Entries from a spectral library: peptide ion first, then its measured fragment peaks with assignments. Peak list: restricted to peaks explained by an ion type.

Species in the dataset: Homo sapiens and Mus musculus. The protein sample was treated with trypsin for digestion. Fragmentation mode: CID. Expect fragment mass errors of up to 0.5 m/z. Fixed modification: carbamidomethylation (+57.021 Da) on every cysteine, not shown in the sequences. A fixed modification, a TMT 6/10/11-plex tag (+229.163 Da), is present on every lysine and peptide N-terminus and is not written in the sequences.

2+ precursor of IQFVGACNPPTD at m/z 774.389
332.10:7% "y3+"
428.96:70% "y4+"
429.98:13% "y4+ iso1"
543.14:15% "y5+"
618.37:8% "b3+"
717.31:26% "b4+"
718.42:7% "b4+ iso1"
831.16:15% "y8+"
832.10:10% "y8+ iso1"
845.31:7% "b6+"
930.30:5% "y9+"
1005.40:17% "b7+"
1006.46:10% "b7+ iso1"
1119.47:100% "b8+"
1120.58:49% "b8+ iso1"
Confidence in the match: 0.99